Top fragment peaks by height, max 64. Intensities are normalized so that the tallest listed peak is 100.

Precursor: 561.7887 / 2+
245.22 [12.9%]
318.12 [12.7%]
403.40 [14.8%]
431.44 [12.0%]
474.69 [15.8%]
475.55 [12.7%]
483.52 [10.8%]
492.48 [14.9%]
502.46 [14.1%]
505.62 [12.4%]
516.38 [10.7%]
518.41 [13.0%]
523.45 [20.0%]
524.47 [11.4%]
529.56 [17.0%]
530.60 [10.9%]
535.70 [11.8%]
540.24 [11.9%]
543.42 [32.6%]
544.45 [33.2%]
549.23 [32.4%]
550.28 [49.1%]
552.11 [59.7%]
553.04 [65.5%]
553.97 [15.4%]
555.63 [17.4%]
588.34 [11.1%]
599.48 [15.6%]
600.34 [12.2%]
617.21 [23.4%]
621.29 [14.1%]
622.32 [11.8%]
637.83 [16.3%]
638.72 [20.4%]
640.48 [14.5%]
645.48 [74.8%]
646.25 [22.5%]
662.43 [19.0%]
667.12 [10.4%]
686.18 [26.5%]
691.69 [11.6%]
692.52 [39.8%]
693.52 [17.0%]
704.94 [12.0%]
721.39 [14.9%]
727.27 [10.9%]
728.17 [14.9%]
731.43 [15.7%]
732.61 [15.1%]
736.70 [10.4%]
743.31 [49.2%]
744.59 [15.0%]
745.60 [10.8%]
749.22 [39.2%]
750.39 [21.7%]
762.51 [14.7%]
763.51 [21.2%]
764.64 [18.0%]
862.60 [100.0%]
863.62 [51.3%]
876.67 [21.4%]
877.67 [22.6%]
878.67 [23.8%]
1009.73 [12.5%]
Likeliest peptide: IFGLAETEDK
Conf.: 0.99
Modifications: none
Explained intensity: 24%
Bond coverage: 4 of 9
Neutral mass: 1121.563 Da
Residues whose order the peaks leave open: I1-F2, E6-K10
Ions assigned:
245.22 [12.9%] unknown
318.12 [12.7%] b3
403.40 [14.8%] y7 2+ or a4
431.44 [12.0%] b4
474.69 [15.8%] unknown
475.55 [12.7%] unknown
483.52 [10.8%] unknown
492.48 [14.9%] unknown
502.46 [14.1%] b5
505.62 [12.4%] unknown
516.38 [10.7%] unknown
518.41 [13.0%] unknown
523.45 [20.0%] unknown
524.47 [11.4%] unknown
529.56 [17.0%] unknown
530.60 [10.9%] unknown
535.70 [11.8%] unknown
540.24 [11.9%] unknown
543.42 [32.6%] unknown
544.45 [33.2%] unknown
549.23 [32.4%] unknown
550.28 [49.1%] unknown
552.11 [59.7%] unknown
553.04 [65.5%] p-H2O 2+
553.97 [15.4%] unknown
555.63 [17.4%] unknown
588.34 [11.1%] unknown
599.48 [15.6%] unknown
600.34 [12.2%] unknown
617.21 [23.4%] unknown
621.29 [14.1%] y5
622.32 [11.8%] unknown
637.83 [16.3%] unknown
638.72 [20.4%] unknown
640.48 [14.5%] unknown
645.48 [74.8%] unknown
646.25 [22.5%] unknown
662.43 [19.0%] unknown
667.12 [10.4%] unknown
686.18 [26.5%] unknown
691.69 [11.6%] unknown
692.52 [39.8%] y6
693.52 [17.0%] y6 M+1
704.94 [12.0%] unknown
721.39 [14.9%] unknown
727.27 [10.9%] unknown
728.17 [14.9%] unknown
731.43 [15.7%] unknown
732.61 [15.1%] unknown
736.70 [10.4%] unknown
743.31 [49.2%] unknown
744.59 [15.0%] unknown
745.60 [10.8%] unknown
749.22 [39.2%] unknown
750.39 [21.7%] unknown
762.51 [14.7%] unknown
763.51 [21.2%] unknown
764.64 [18.0%] unknown
862.60 [100.0%] y8
863.62 [51.3%] y8 M+1
876.67 [21.4%] unknown
877.67 [22.6%] unknown
878.67 [23.8%] unknown
1009.73 [12.5%] unknown

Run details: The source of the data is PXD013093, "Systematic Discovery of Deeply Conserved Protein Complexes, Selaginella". Species sampled: Selaginella moellendorffii. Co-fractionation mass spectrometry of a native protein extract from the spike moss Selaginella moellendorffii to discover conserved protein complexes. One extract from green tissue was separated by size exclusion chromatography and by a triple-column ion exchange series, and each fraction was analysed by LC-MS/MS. The sample: run type: fraction series; material: green tissue; extract: native protein extract, size exclusion chromatography; fraction: SEC fraction 05. The proteins had been digested by trypsin. Mass spectrometer: Orbitrap Fusion Lumos. Fragment masses are of low resolution, good to about 0.5 m/z.